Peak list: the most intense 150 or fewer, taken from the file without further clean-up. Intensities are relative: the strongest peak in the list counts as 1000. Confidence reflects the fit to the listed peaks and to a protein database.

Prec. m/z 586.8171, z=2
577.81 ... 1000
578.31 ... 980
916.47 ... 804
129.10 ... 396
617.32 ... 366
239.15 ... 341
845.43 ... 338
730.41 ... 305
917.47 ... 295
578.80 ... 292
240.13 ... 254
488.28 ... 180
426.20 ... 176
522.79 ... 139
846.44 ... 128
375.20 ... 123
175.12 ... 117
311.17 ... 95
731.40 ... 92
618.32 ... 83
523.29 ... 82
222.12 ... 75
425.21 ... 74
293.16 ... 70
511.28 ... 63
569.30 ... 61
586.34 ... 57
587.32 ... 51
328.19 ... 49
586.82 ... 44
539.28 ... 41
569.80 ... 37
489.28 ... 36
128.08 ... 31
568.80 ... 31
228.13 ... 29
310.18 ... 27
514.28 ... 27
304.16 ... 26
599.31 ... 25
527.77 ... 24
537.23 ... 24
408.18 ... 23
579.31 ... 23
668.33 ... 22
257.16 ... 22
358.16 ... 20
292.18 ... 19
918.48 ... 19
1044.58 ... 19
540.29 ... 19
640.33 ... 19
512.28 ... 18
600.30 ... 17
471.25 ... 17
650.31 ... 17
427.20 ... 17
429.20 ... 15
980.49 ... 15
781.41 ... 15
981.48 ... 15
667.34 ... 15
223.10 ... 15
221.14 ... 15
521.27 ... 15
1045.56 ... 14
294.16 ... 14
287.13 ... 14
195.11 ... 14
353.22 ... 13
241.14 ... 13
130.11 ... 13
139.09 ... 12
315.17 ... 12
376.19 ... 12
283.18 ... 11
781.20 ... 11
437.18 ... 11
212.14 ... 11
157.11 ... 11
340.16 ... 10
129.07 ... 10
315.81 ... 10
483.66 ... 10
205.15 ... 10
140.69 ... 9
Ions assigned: 175.12 y1 +R, 304.16 y2 +E, 375.20 y3 +A, 488.28 y4 +L, 617.32 y5 +E, 730.41 y6 +I, 845.43 y7 +D, 916.47 y8 +A, 522.79 y9++ +K, 257.16 b2 +QK, 328.19 b3 +A, 157.11 y1-H2O, 287.13 y2-NH3, 471.25 y4-NH3, 599.31 y5-H2O, 239.15 b2-H2O, 240.13 b2-NH3, 310.18 b3-H2O, 311.17 b3-NH3, 425.21 b4-H2O, 426.20 b4-NH3, 539.28 b5-NH3, 667.34 b6-H2O, 668.33 b6-NH3, 781.41 b7-NH3, 980.49 b9-H2O, 981.48 b9-NH3, 577.81 precursor-H2O++, 586.82 precursor++, 315.17 int. KAD, 429.20 int. ADIE, 241.14 b2-NH3 M+1, 427.20 b4-NH3 M+1, 489.28 y4 M+1, 523.29 y9++ M+1, 540.29 b5-NH3 M+1, 578.31 precursor-H2O++ M+1, 578.80 precursor-H2O++ M+2, 579.31 precursor-H2O++ M+3, 587.32 precursor++ M+1, 618.32 y5 M+1, 731.40 y6 M+1, 846.44 y7 M+1, 917.47 y8 M+1, 918.48 y8 M+2
Assignment: QKADIELAER
Match probability: 99%
Next best: none in contention
Monoisotopic mass: 1171.6197 Da | Share of listed intensity explained: 84% | Backbone bonds with an ion: 9 of 9 | Order not fixed by the main ion series: none

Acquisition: The sample derives from Caenorhabditis elegans. The protein sample was treated with trypsin for digestion. Instrument and fragmentation method: Orbitrap Exploris 480, HCD.